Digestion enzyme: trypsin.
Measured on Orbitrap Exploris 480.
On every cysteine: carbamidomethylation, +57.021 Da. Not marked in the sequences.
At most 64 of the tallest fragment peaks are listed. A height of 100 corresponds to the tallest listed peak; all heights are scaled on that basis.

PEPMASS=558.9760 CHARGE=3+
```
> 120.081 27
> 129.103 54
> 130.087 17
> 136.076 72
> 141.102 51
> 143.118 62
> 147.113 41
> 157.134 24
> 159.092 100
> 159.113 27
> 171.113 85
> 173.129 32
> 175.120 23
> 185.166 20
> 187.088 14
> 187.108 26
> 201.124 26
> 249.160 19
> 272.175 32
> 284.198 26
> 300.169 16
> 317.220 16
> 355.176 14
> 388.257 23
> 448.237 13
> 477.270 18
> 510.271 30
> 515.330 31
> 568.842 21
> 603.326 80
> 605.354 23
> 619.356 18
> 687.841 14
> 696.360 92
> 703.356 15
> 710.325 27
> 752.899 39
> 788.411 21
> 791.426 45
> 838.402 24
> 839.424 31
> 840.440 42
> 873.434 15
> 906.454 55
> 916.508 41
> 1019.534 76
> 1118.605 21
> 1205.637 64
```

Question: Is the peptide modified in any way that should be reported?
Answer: No modification to report.

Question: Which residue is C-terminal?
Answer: Lysine (K).

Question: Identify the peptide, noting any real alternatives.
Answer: VALWSVLDADKSKDK (confidence 99%)

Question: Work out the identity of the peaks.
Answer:
m/z 159.092: imm W
m/z 696.360: y12^2
m/z 171.113: b2
m/z 603.326: y11^2
m/z 1019.534: y9
m/z 1205.637: y11
m/z 143.118: a2
m/z 906.454: y8
m/z 129.103: y1-18
m/z 791.426: y7
m/z 147.113: y1
m/z 752.899: y13^2
m/z 272.175: internal-LW-28
m/z 510.271: y9^2
m/z 187.108: y3-17^2
m/z 284.198: b3
m/z 605.354: y5
m/z 788.411: y14^2
m/z 1118.605: y10
m/z 477.270: y4
m/z 130.087: y1-17
m/z 300.169: internal-LW
m/z 703.356: y6-17
m/z 687.841: y12-17^2